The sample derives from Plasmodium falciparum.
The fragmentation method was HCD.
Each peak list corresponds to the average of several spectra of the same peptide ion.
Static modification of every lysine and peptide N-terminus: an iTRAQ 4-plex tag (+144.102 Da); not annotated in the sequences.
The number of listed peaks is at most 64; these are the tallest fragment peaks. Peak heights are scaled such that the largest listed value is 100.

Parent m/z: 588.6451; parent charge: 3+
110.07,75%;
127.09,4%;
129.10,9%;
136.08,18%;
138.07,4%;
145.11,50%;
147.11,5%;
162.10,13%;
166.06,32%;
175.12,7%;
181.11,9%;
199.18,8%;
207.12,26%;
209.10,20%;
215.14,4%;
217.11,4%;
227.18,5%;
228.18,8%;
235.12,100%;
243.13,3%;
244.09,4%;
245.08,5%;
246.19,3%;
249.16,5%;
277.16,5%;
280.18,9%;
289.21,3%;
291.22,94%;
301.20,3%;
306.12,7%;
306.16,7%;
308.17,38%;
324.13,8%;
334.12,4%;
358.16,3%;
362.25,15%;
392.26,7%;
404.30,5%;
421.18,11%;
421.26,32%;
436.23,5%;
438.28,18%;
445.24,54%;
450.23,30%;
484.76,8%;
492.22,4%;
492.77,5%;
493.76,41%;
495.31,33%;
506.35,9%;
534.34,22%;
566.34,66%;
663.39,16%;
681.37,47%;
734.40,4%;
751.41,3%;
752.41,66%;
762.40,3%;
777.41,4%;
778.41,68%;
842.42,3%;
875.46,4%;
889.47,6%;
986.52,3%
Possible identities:
  YLLEDPHADAGFK, probability 0.99
Elemental formula: C76[13C]6H122N18[15N]2O23; Explained intensity: 84%; Protein match: Aminopeptidase N (M1AAP, O96935); Position in protein: 809-821; Organism: Plasmodium falciparum
Annotated peaks: Imm-H at 110.07; Imm-Y at 136.08; cleaved tag at 145.11; internal HA-CO at 181.11; internal LL-CO at 199.18; internal PH-CO at 207.12; internal HA at 209.10; internal LE-CO at 215.14; internal LL at 227.18; internal PH at 235.12; internal LE at 243.13; internal DAG at 244.09; internal ED at 245.08; a1 at 280.18; y1 at 291.22; internal PHA at 306.16; b1 at 308.17; internal HAD at 324.13; internal LED at 358.16; internal DPHA at 421.18; b2 at 421.26; y7-H2O(2+) at 436.23; y2 at 438.28; y7(2+) at 445.24; y8-H2O(2+) at 484.76; internal PHADA at 492.22; y8(2+) at 493.76; y3 at 495.31; a3 at 506.35; b3 at 534.34; y4 at 566.34; b4 at 663.39; y5 at 681.37; y6-H2O at 734.40; y6 at 752.41; b5 at 778.41; b6 at 875.46; y7 at 889.47; y8 at 986.52